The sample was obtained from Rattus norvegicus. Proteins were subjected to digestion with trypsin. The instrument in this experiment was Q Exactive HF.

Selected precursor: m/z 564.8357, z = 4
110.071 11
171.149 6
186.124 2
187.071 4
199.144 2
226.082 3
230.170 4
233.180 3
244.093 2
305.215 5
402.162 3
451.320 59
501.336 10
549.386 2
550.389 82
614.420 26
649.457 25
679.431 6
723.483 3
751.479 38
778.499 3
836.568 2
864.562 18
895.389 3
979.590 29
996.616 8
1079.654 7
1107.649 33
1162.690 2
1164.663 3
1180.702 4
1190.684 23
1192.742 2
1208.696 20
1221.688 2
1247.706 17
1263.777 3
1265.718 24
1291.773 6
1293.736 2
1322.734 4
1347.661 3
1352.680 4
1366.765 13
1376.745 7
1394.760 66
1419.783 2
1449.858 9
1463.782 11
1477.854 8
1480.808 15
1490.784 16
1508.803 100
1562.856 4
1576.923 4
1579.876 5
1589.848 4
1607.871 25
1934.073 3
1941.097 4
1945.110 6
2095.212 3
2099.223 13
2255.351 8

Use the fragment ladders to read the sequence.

The precursor at m/z 564.8357, charge 4+, has a neutral mass of 2255.314 Da.

Series: y; read from: C-terminus; start: water plus a proton (19.018):
y1 451.320: +432.302 = K(+304.21)
y2 550.389: +99.069 = V
y3 649.457: +99.068 = V
Remainder from the last y ion to MH+: 1606.86 = a gap, left open

From a start of one proton (1.007), the b ions read from the N-terminal end:
b2 501.336: +500.329 = a gap that could be P + V, after taking off the terminal +304.21
b3 614.420: +113.084 = L/I
b4 751.479: +137.059 = H
b5 864.562: +113.083 = L/I
b6 979.590: +115.028 = D
b7 1107.649: +128.059 = Q
b8 1208.696: +101.047 = T
b9 1265.718: +57.022 = G
b10 1394.760: +129.042 = E
b11 1508.803: +114.043 = N
b12 1607.871: +99.068 = V
The whole peptide (MH+ - H2O) lies 630.44 above the last b ion, matching a gap, left open

So far the sequence reads [500.329 Da]LHLDQTGENVVVK[TMTpro], with masses in place of the unread parts. L is written for L/I.

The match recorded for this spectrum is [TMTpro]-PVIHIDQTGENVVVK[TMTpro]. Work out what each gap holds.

Gap 500.329 -> [TMTpro]-PV (500.328)
The peptide's calculated mass is 2255.313 Da.

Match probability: 99%
Labelled peaks: 110.071 is Imm-H, 171.149 is internal-VV-CO, 187.071 is internal-GE, 199.144 is internal-VV, 244.093 is internal-DQ, 305.215 is tag ion, 402.162 is internal-DQTG, 451.320 is y1, 501.336 is b2, 550.389 is y2, 614.420 is b3, 649.457 is y3, 723.483 is a4, 751.479 is b4, 836.568 is a5, 864.562 is b5, 979.590 is b6, 1079.654 is a7, 1107.649 is b7, 1180.702 is a8, 1190.684 is b8-H2O, 1208.696 is b8, 1247.706 is b9-H2O, 1265.718 is b9, 1366.765 is a10, 1376.745 is b10-H2O, 1394.760 is b10, 1480.808 is a11, 1490.784 is b11-H2O, 1508.803 is b11, 1579.876 is a12, 1589.848 is b12-H2O, 1607.871 is b12